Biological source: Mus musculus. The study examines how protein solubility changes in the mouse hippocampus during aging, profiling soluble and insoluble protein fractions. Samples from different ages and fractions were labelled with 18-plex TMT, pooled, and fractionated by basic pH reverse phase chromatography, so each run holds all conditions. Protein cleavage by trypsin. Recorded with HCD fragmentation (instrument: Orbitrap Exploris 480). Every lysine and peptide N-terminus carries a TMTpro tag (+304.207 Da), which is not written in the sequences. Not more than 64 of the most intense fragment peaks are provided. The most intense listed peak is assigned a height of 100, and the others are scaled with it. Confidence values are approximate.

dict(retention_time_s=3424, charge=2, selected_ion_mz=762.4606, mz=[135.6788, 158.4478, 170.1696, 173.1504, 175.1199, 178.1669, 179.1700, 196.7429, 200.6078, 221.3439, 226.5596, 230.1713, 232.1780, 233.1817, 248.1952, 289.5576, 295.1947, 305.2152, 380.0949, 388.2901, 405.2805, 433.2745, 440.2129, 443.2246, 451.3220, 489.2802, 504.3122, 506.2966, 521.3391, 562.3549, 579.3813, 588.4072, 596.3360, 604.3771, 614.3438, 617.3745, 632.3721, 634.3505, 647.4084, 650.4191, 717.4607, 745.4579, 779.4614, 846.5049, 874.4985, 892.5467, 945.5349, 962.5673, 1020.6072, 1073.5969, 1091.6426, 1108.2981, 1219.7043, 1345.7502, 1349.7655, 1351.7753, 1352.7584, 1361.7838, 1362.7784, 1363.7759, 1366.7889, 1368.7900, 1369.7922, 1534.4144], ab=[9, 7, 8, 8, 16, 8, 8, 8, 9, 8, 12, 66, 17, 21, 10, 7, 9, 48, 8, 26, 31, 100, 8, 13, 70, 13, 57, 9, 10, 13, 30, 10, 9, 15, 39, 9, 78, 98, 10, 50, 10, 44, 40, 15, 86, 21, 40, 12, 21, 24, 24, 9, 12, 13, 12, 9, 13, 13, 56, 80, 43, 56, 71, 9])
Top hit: QAQLEAQK - 0.99
Monoisotopic mass: 1522.8964 Da; Intensity explained: 48%; Bonds covered: 7 of 7; From protein: SH3 domain-binding protein 5 (Sh3bp5, Q9Z131); Position in protein: 113-120; Species: Mus musculus; Neutral mass: 1522.907 Da; Order not shown by the fragments: none
Labelled peaks: 433.2745: b(1) | 874.4985: b(5) | 632.3721: b(3) | 451.3220: y(1) | 504.3122: b(2) | 650.4191: y(3) | 305.2152: tag ion | 745.4579: b(4) | 945.5349: b(6) | 779.4614: y(4) | 405.2805: a(1) | 579.3813: y(2) | 1091.6426: y(7) | 1073.5969: b(7) | 892.5467: y(5) | 1020.6072: y(6) | 846.5049: a(5) | 604.3771: a(3) | 562.3549: y(2)-NH3 | 717.4607: a(4)